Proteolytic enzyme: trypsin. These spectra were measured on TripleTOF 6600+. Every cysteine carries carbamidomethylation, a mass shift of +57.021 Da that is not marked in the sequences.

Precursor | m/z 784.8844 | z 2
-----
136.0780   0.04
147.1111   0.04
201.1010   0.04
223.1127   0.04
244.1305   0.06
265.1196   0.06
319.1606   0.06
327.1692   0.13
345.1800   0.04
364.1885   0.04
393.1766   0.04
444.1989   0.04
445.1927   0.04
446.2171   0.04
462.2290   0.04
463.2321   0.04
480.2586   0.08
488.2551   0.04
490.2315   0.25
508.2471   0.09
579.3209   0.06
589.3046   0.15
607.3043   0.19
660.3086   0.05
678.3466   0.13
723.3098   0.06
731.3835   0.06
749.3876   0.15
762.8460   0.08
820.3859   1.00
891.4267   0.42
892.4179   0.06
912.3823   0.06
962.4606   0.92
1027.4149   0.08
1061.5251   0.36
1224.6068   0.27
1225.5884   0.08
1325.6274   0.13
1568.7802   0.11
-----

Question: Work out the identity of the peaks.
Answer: 820.3859 y8+; 962.4606 y10+; 891.4267 y9+; 1061.5251 y11+; 1224.6068 y12+; 490.2315 b5-H2O+; 607.3043 b6+; 589.3046 b6-H2O+; 749.3876 b8+; 327.1692 b4-H2O+; 678.3466 b7+; 1325.6274 y13+; 508.2471 b5+; 244.1305 b3+; 265.1196 int TY; 731.3835 b8-H2O+; 136.0780 Imm-Y; 147.1111 y1+; 345.1800 b4+; 364.1885 int VTY; 393.1766 y3+; 446.2171 y9++

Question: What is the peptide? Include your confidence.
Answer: SGVTYVAAPSGSVMDK 99%